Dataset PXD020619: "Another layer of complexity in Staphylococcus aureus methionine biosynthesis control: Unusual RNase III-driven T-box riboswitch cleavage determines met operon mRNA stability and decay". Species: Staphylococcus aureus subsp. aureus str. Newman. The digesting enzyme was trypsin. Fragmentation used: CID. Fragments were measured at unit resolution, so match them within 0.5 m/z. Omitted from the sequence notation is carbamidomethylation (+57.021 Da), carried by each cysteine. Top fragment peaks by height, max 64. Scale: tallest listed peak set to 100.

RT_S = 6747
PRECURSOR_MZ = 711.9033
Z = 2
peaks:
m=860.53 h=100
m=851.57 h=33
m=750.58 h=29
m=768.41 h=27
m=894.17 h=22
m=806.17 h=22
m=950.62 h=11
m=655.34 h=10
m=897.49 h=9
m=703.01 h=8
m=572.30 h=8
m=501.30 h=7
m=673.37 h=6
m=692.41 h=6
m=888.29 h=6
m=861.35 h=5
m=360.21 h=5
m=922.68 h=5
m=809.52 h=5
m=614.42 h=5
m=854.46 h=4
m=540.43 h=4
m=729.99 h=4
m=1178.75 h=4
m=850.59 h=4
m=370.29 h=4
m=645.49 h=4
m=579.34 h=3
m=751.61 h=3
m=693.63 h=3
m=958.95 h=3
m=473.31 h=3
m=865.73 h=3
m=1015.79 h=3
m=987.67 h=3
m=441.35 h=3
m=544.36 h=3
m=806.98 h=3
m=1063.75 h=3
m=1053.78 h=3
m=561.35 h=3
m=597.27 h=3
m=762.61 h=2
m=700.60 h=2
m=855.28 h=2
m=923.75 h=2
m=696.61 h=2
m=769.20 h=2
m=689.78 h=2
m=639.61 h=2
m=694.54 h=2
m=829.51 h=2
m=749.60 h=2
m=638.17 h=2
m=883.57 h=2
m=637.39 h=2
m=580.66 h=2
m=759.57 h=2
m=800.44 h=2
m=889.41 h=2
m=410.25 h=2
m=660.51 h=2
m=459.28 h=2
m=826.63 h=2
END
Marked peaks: 370.29 -> y3 +GQR[+10.0083] | 540.43 -> y5 +GL | 750.58 -> y7 +PI | 851.57 -> y8 +T | 950.62 -> y9 +V | 1063.75 -> y10 +L | 1178.75 -> y11 +D | 360.21 -> b3 +IMD | 473.31 -> b4 +L | 572.30 -> b5 +V | 673.37 -> b6 +T | 883.57 -> b8 +PI | 1053.78 -> b10 +GL | 544.36 -> a5 | 655.34 -> b6-H2O or y12^2 | 751.61 -> y7 iso1
ID: IMDLVTPIGLGQR[+10.0083]
Conf.: 99%
Next best: none
Modified residues: a heavy SILAC label on R13
Chemical formula: C56[13C]6H109N13[15N]4O18S
Calculated monoisotopic mass: 1421.7940 Da
Matched intensity: 29%
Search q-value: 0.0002
Protein's organism: Staphylococcus aureus
Order not shown by the fragments: I1-M2, P7-I8, G9-L10, G11-R13